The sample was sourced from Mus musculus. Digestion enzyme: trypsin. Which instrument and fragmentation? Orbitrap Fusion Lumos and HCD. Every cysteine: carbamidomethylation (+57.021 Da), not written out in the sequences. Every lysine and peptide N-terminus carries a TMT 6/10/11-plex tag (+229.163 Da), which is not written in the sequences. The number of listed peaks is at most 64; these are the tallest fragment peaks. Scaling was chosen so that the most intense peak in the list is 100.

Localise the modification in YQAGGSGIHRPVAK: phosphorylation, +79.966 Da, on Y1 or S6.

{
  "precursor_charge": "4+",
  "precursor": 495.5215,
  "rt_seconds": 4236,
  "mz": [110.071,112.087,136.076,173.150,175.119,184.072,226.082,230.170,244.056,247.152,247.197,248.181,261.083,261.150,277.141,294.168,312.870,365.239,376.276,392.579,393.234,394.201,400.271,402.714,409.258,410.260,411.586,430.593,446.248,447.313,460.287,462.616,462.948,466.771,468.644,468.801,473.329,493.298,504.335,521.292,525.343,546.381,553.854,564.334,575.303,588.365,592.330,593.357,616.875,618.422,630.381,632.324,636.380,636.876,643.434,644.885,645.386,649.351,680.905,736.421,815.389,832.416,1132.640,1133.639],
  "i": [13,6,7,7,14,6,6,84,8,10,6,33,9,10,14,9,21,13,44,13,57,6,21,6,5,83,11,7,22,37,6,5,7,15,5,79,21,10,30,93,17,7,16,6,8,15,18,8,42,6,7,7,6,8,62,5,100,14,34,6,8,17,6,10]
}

It is S6, and not Y1, that fits b1 at 393.234, b2 at 521.292 and b3 at 592.330. Modification site S6, peptide YQAGGS[Phospho]GIHRPVAK.

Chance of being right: 0.99
Fragment assignments: y1 = 376.276; y2 = 447.313; y3 = 546.381; y4 = 643.434; y5^2 = 400.271; y6^2 = 468.801; y6^3 = 312.870; y7^2 = 525.343; y8^2 = 553.854; b1 = 393.234; b2 = 521.292; b3 = 592.330; b4 = 649.351; y6-17^2 = 460.287; y9-98^2 = 588.365; y10-98^2 = 616.875; y11-98^2 = 645.386; y12-98^2 = 680.905; b3-17 = 575.303; b4-17 = 632.324; b7-98 = 832.416; a1 = 365.239; a2 = 493.298; a3 = 564.334; HR internal = 294.168; H immonium = 110.071; R-17 immonium = 112.087; Y immonium = 136.076; intact tag = 230.170